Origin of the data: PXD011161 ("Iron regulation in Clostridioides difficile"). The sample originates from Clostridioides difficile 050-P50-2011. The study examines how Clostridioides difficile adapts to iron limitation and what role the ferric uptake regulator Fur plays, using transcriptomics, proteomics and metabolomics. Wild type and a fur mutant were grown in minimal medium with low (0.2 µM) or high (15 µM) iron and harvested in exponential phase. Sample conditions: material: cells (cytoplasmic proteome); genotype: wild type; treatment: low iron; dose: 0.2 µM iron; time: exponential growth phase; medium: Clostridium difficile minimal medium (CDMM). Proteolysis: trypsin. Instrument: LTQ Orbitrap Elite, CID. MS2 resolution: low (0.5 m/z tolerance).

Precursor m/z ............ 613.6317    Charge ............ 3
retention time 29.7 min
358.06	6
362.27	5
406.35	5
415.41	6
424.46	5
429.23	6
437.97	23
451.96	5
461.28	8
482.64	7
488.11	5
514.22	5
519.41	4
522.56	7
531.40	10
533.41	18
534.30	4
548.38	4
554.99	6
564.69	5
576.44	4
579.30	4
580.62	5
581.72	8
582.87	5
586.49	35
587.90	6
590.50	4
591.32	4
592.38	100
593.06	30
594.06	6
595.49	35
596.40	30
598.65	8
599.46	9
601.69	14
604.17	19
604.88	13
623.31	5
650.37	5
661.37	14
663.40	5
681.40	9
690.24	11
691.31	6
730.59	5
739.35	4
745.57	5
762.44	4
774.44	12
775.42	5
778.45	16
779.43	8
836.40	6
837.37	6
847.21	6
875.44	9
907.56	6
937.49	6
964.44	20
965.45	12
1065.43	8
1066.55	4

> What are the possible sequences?
IREDM[Oxidation]LTGESDDVSKK (prob. 0.99)

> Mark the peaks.
362.27 y3, 461.28 y4, 576.44 y5, 778.45 y7, 907.56 y8, 964.44 y9, 1065.43 y10, 533.41 y10^2, 663.40 y12^2, 514.22 b4, 661.37 b5, 875.44 b7, 531.40 b9^2, 690.24 b12^2, 739.35 b13^2, 779.43 y7 13C, 965.45 y9 13C, 1066.55 y10 13C

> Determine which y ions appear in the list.
y3, y4, y5, y7, y8, y9, y10 and y12.

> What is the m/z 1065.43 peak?
That peak, m/z 1065.43, is y10: the last 10 residues (TGESDDVSKK), charge 1+.

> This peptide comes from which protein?
P-type Ca(2+) transporter (BN1095_260025, A0A069A961), residues 171 to 186; it is shared, with other genes numbering 3.